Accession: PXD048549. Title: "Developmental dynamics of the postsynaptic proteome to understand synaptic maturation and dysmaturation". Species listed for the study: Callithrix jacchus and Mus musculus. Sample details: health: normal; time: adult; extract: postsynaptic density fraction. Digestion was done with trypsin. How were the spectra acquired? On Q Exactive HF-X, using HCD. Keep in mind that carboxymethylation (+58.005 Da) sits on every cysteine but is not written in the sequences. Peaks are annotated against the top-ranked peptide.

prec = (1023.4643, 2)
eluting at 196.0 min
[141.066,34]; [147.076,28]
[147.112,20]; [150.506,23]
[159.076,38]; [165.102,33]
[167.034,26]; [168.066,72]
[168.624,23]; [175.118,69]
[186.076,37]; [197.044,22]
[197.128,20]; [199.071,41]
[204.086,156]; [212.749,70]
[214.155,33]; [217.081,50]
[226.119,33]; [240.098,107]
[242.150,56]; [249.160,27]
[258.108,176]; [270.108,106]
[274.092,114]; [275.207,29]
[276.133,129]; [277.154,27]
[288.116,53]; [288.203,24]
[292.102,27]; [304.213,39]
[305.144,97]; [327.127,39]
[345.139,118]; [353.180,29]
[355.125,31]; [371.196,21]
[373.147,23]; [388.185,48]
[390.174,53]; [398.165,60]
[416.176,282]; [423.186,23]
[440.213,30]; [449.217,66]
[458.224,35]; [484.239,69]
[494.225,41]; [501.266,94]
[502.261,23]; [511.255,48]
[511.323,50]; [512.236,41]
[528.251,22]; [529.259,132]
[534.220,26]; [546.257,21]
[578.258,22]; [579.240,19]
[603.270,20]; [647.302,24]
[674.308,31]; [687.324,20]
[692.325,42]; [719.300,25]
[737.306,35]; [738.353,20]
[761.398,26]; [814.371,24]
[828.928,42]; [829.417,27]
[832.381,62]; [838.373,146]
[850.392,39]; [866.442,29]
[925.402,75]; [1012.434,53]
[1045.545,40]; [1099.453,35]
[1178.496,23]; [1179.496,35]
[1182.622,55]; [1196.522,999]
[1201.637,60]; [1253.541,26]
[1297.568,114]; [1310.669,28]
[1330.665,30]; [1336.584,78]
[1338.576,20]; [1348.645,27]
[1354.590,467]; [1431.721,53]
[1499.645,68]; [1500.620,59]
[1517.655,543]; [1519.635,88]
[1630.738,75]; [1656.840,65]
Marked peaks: b2-H2O (141.066), b2 (159.076), y1 (175.118), int(SE-H2O) (199.071), int(QI-CO) (214.155), int(SE) (217.081), int(EQ-H2O) (240.098), int(QI) (242.150), int(IY-CO) (249.160), int(EQ) (258.108), b3-H2O (270.108), int(IY) (277.154), b3 (288.116), y2 (288.203), int(SEQ-H2O) (327.127), int(SEQ) (345.139), b4-H2O (398.165), b4 (416.176), y3 (449.217), int(SEQI) (458.224), a5 (501.266), b5-H2O (511.255), b5-NH3 (512.236), b5 (529.259), y4 (578.258), b6-H2O (674.308), b6 (692.325), b8-H2O (832.381), y6 (838.373), b8 (850.392), y7 (925.402), y8 (1012.434), y10-NH3 (1179.496), y10 (1196.522), y11 (1297.568), y12-H2O (1336.584), y12 (1354.590), y13-H2O (1499.645), y13-NH3 (1500.620), y13 (1517.655), y14 (1630.738)
Hits:
  ASEQIYGTPSSSPYECLR | very high, 99%
Formula: C87H132N22O33S; Error: +4.5 ppm; Explained intensity: 66%; Source protein: Dynactin subunit 1 (DCTN1, F7H677); Residues: 873-890; Organism: Callithrix jacchus; Residues the ladder does not order: A1-S2, P9-S10, P13-Y14